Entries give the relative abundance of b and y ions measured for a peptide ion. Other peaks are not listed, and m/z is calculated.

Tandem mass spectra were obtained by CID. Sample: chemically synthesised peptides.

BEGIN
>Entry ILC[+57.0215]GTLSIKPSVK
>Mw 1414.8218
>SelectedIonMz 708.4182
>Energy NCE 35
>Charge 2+
227.175[3] = b2;246.181[2] = y2;333.213[3] = y3;387.206[14] = b3;430.266[60] = y4;436.284[3] = y8++;444.228[2] = b4;486.808[3] = y9++;515.319[3] = y10++;542.315[2] = b10++;
545.275[9] = b5;558.361[38] = y5;595.334[100] = y11++;635.365[3] = b12++;651.876[47] = y12++;658.359[13] = b6;671.445[25] = y6;745.391[5] = b7;758.477[57] = y7;858.475[7] = b8;
871.561[35] = y8;972.609[13] = y9;986.570[6] = b9;1029.630[48] = y10;1083.623[2] = b10;1170.655[2] = b11;1189.661[35] = y11;1269.724[10] = b12
END

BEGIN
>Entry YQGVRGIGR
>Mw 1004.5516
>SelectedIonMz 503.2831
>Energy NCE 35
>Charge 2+
175.119[63] = y1;232.140[12] = y2;292.129[8] = b2;302.664[21] = b5++;329.211[4] = y6++;331.174[3] = b6++;345.224[9] = y3;349.151[2] = b3;357.722[2] = y7++;387.716[16] = b7++;
402.246[39] = y4;416.227[3] = b8++;421.751[3] = y8++;448.219[28] = b4;558.347[46] = y5;604.320[77] = b5;657.415[1] = y6;661.342[59] = b6;774.426[100] = b7;831.447[92] = b8
END

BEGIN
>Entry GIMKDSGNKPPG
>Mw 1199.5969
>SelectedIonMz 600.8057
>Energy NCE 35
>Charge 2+
173.092[5] = y2;270.145[66] = y3;302.153[1] = b3;398.240[5] = y4;430.248[7] = b4;450.233[14] = y9++;466.237[2] = b9++;512.283[4] = y5;514.763[20] = b10++;515.753[27] = y10++;
545.275[15] = b5;563.290[9] = b11++;569.304[10] = y6;572.295[3] = y11++;632.307[6] = b6;656.336[14] = y7;689.329[4] = b7;771.363[26] = y8;803.372[9] = b8;899.458[7] = y9;
931.467[100] = b9;1028.519[4] = b10;1030.499[4] = y10
END

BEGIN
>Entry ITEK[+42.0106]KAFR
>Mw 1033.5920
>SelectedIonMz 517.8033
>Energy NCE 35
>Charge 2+
175.119[6] = y1;215.139[6] = b2;261.163[3] = y4++;322.187[16] = y2;344.182[2] = b3;346.216[21] = y5++;357.213[2] = b6++;393.224[33] = y3;410.737[24] = y6++;430.747[2] = b7++;
461.261[100] = y7++;521.319[3] = y4;642.382[4] = b5;691.425[28] = y5;713.419[8] = b6;820.468[36] = y6;860.488[7] = b7;921.515[9] = y7
END

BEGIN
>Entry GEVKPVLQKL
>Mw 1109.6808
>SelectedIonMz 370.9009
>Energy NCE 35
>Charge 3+
187.071[14] = b2;251.173[4] = y4++;286.140[2] = b3;305.682[2] = b6++;349.234[2] = y6++;362.224[4] = b7++;388.255[8] = y3;413.281[10] = y7++;414.235[3] = b4;462.816[100] = y8++;
501.340[6] = y4;610.356[6] = b6;697.461[4] = y6
END

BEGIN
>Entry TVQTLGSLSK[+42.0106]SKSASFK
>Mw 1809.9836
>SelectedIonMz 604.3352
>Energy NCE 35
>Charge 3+
201.123[6] = b2;329.182[2] = b3;430.230[1] = b4;462.761[2] = y8++;506.277[2] = y9++;539.282[3] = y5;543.314[4] = b5;562.819[2] = y10++;572.814[2] = b11++;634.846[21] = y12++;
636.862[2] = b12++;691.388[4] = y13++;741.912[25] = y14++;800.451[1] = b8;805.941[100] = y15++
END

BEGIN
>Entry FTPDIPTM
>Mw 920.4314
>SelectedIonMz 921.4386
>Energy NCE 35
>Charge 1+
348.159[37] = y3;461.203[7] = b4;574.287[100] = b5;671.340[3] = b6;673.323[81] = y6;772.388[6] = b7
END

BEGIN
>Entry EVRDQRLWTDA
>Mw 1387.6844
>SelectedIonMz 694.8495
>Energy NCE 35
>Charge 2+
306.130[1] = y3;385.219[4] = b3;392.707[3] = b6++;449.249[1] = b7++;492.209[1] = y4;500.246[49] = b4;542.288[4] = b8++;580.794[4] = y9++;592.812[7] = b9++;605.293[4] = y5;
630.328[100] = y10++;650.326[90] = b10++;761.394[2] = y6;784.406[1] = b6;889.453[53] = y7;1004.480[3] = y8
END

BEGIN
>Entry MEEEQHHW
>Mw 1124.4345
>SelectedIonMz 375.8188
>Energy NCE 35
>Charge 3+
205.097[4] = y1;261.090[8] = b2;304.140[5] = y4++;342.156[1] = y2;368.662[1] = y5++;433.183[21] = y6++;461.180[10] = b7++;479.215[4] = y3;497.704[100] = y7++;519.176[2] = b4
END

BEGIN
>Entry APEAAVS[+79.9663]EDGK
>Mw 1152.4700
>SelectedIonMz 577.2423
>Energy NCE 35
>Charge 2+
169.097[9] = b2;204.134[27] = y2;298.140[42] = b3;308.105[1] = y5++;319.161[13] = y3;357.639[4] = y6++;369.177[30] = b4;393.157[1] = y7++;440.214[37] = b5;448.204[16] = y4;
493.197[100] = y9++;539.282[44] = b6;541.724[98] = y10++;615.202[61] = y5;706.281[3] = b7;714.271[20] = y6;785.308[38] = y7;835.323[3] = b8;856.345[44] = y8;950.350[32] = b9;
985.387[12] = y9;1007.372[2] = b10;1082.440[1] = y10
END

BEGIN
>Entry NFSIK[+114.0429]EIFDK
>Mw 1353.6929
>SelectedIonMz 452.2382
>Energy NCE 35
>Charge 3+
147.113[7] = y1;205.108[2] = y3++;262.140[29] = y2;326.171[3] = y5++;349.151[20] = b3;352.690[12] = b5++;409.208[95] = y3;417.211[21] = b6++;447.240[5] = y6++;462.235[5] = b4;
473.753[13] = b7++;503.782[27] = y7++;522.292[35] = y4;547.298[100] = y8++;604.801[9] = b9++;620.832[64] = y9++;651.335[34] = y5;704.373[7] = b5;833.415[6] = b6;893.473[3] = y6
END

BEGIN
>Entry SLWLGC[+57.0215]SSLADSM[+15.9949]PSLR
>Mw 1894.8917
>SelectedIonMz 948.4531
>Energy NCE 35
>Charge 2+
375.235[2] = y3;387.203[16] = b3;472.288[100] = y4;500.287[12] = b4;557.308[6] = b5;619.323[20] = y5;670.303[1] = y12++;698.813[7] = y13++;706.355[39] = y6;717.339[10] = b6;
755.355[21] = y14++;804.371[15] = b7;821.382[79] = y7;848.395[98] = y15++;891.403[12] = b8;892.419[94] = y8;1004.487[19] = b9;1005.503[37] = y9;1075.524[27] = b10;1092.535[32] = y10;
1179.567[35] = y11;1190.551[21] = b11;1277.583[12] = b12;1339.598[25] = y12;1396.620[69] = y13;1424.618[52] = b13;1509.704[14] = y14;1521.671[2] = b14;1721.787[7] = b16
END